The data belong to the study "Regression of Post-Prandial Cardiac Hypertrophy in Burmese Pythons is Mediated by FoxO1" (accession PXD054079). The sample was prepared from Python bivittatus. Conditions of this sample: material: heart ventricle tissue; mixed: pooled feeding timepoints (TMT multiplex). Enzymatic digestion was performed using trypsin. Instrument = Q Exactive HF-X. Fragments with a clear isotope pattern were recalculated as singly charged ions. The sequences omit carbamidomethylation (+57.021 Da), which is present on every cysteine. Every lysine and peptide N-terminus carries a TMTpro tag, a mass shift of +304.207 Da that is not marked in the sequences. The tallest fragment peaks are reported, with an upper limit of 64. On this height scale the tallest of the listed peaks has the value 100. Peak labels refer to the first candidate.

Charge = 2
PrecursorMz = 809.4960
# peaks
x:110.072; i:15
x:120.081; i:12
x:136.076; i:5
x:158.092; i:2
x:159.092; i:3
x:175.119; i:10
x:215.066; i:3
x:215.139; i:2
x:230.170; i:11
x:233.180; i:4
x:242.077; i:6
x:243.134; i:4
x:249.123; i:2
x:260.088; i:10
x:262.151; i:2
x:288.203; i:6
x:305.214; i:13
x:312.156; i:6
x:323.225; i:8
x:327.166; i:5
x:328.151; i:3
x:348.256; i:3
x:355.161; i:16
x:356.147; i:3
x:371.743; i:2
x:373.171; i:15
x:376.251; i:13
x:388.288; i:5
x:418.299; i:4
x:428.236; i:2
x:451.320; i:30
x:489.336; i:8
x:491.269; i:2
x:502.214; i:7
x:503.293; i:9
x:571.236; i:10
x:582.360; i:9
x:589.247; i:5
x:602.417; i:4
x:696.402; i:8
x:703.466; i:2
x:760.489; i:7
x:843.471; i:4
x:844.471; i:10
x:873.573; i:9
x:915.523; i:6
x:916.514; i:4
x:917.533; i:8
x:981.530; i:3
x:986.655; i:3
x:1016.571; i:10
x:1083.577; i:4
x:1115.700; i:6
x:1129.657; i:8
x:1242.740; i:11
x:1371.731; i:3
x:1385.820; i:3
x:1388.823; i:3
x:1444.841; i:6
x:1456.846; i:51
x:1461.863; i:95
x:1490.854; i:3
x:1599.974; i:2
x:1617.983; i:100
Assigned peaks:
  158.09 y1-NH3
  175.12 y1
  262.15 y2
  305.21 whole tag
  348.26 a1
  376.25 b1
  489.34 b2
  503.29 y4
  602.42 b3
  703.47 b4
  760.49 b5
  873.57 b6
  915.52 y8
  986.66 b7
  1016.57 y9
  1115.70 b8
  1129.66 y10
  1242.74 y11
  1617.98 parent
Possible identities:
1. ALLTGLLELQSR | confident, 99%
Molecular formula: C66[13C]7H129N17[15N]2O21
Calculated monoisotopic mass: 1616.9786 Da
Precursor mass error: -0.7 ppm
Backbone bonds with an ion: 10 of 11
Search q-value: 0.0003
Species: Python bivittatus
Observed mass: 1616.977 Da